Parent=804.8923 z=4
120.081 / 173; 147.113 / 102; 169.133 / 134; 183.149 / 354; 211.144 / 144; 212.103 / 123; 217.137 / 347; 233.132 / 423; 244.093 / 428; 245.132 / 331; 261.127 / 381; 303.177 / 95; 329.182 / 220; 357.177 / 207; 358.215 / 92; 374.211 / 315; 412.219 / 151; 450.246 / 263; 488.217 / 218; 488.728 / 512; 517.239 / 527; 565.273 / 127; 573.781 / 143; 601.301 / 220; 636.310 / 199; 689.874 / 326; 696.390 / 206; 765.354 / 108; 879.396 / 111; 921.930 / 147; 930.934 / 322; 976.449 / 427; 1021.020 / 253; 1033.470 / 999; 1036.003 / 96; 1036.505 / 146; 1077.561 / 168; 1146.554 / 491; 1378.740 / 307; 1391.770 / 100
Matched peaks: {"y10+": 1033.47, "y10++": 517.24, "y9++": 488.73, "y11+": 1146.55, "b3+": 244.09, "y9+": 976.45, "internal-PL-CO": 183.15, "internal-LM-CO": 217.14, "internal-LM": 245.13, "b17++": 930.93, "y4+": 450.25, "b6+": 601.30, "a4+": 329.18, "b5+": 488.22, "b4+": 357.18, "y6+": 636.31, "imm(F)": 120.08, "b17-H2O++": 921.93, "b19++ iso1": 1036.51, "internal-PL": 211.14, "y11++": 573.78, "y5+": 565.27, "internal-NP": 212.10, "y8+": 879.40, "y7+": 765.35, "b19++": 1036.00, "y3+": 303.18, "internal-LMI": 358.22}
Match: AGDLMIITDHINFM(+15.99)GTNPLIGPNEADFGAR, 90%
Mods: oxidation on M14 | Molecular formula: C140H218N38O45S2 | Monoisotopic mass: 3215.5380 Da | Share of listed intensity explained: 73% | Protein match: Purine nucleoside phosphorylase 1 (punA, P46354) | Protein positions: 121-150 | Observed mass: 3215.540 Da | Stretches of unproven order: A1-D3, I7-N17, P18-L19, G28-R30

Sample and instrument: The sample comes from Bacillus subtilis subsp. subtilis str. 168. Experimental condition: strain: 168; material: cell debris (insoluble fraction); treatment: in-cell crosslinking with DSSO; fraction: SCX 2, SEC 6. The sample was digested using trypsin. MS instrument: Q Exactive HF.